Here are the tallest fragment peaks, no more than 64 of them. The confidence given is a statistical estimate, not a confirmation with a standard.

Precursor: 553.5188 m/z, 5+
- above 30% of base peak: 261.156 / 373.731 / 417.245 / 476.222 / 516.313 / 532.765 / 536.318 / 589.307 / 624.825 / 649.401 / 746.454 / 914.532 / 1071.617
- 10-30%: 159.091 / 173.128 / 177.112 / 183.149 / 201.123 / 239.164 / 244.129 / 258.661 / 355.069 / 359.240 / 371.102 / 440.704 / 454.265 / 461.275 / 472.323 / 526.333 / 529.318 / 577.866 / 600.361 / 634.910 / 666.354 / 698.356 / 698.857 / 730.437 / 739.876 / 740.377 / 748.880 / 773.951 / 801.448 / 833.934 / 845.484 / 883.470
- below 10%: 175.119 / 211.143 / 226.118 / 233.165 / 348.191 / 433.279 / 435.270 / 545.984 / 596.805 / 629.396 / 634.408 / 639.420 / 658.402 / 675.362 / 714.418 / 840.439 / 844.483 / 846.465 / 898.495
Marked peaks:
  244.129 y2-NH3
  258.661 y5++
  261.156 y2
  417.245 y4
  440.704 b7++
  476.222 b8++
  516.313 y5
  532.765 b9++
  577.866 y11++
  589.307 b10++
  624.825 b11++
  629.396 y6
  634.408 y12++
  634.910 y12++ iso1
  698.356 b12++
  698.857 b12++ iso1
  739.876 b13-H2O++
  740.377 b13-H2O++ iso1
  748.880 b13++
  833.934 b15++
  883.470 b16++
Shortlist: {"NGQTREH(+57.02)ALLAFTLGVKQLIVGVNK": "less likely", "(+57.02)-NGQTREHALLAFTLGVKQLIVGVNK": "less likely"}
The fragments leave the site open.

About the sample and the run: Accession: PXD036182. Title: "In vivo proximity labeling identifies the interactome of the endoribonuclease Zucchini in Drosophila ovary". The sample was obtained from Drosophila melanogaster. Sample conditions: material: ovary; extract: streptavidin-enriched biotinylated peptides. The protein sample was treated with trypsin for digestion. The spectra come from Orbitrap Eclipse, and fragmentation was by HCD.